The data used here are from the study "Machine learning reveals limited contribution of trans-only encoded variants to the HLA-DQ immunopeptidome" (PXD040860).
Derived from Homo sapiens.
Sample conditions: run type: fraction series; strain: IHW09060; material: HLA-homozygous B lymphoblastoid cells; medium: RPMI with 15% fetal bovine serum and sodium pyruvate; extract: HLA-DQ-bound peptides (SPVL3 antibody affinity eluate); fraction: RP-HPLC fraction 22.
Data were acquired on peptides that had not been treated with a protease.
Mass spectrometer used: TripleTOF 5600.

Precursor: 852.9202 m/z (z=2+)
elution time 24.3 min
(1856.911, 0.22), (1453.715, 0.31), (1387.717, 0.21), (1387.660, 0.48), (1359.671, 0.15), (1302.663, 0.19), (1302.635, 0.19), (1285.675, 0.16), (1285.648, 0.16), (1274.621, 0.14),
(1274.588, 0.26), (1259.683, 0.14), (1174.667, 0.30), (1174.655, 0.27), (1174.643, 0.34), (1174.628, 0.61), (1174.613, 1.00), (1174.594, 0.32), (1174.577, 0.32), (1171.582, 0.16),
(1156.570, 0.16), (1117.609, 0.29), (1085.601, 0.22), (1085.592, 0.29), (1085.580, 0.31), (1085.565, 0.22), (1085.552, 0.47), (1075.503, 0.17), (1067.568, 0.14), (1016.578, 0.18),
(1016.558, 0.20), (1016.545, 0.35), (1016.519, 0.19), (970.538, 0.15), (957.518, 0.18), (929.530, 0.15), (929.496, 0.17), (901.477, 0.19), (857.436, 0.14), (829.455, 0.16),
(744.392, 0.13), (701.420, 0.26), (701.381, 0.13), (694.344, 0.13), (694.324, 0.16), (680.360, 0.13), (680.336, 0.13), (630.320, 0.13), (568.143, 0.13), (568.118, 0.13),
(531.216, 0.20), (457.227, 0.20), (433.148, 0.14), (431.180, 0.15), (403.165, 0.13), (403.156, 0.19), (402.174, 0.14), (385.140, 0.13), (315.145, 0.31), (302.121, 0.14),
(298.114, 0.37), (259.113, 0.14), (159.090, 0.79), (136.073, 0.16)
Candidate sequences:
  TDWQGTSIDRNILDA: 99%
Modified residues: none; Chemical formula: C72H113N21O27; Theoretical neutral mass: 1703.8115 Da; Precursor error: +8.4 ppm; Intensity explained: 32%; Cleavages seen: 8 of 14; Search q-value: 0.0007; Organism: Homo sapiens; Measured neutral mass: 1703.826 Da; Stretches of unproven order: T1-W3, I8-D9, R10-N11, L13-A15
Peak identities:
| m/z | ion |
|---|---|
| 701.38 | y6 |
| 929.50 | y8 |
| 1016.55 | y9 |
| 1117.61 | y10 |
| 1174.61 | y11 |
| 1302.66 | y12 |
| 403.17 | b3 |
| 531.22 | b4 |
| 1274.59 | b11 |
| 1387.66 | b12 |
| 694.32 | b12++ |
| 1156.57 | y11-H2O |
| 1285.65 | y12-NH3 |
| 385.14 | b3-H2O |
| 1359.67 | a12 |
| 159.09 | immonium W |